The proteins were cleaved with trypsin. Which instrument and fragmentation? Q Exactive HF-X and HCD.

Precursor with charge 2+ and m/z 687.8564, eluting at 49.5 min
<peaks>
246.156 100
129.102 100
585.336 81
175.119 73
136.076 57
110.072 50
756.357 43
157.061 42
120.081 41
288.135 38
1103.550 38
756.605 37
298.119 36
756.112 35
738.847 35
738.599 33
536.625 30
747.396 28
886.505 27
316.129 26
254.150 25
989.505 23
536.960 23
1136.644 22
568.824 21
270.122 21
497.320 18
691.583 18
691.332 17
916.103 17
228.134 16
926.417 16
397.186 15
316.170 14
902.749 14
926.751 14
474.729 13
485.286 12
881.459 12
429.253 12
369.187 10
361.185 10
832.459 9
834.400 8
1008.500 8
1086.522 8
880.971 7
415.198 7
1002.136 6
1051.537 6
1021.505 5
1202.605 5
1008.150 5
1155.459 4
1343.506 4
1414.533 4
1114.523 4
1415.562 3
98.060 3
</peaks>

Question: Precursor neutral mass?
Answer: The value is 1373.698 Da, the product of (m/z − 1.00728) and 2.

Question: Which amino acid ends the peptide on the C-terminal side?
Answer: It is arginine (R).

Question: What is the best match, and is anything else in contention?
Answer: ATVNCSTIPIAER [high, 98%]

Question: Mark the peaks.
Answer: 175.119 (y1), 585.336 (y5), 886.505 (y8), 989.505 (y9), 1103.550 (y10), 1202.605 (y11), 1086.522 (y10-NH3), 254.150 (b3-H2O)

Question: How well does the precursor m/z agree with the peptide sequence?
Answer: m/z (calc) = 687.8559; error = +0.7 ppm.

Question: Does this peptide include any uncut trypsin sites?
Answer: It has none.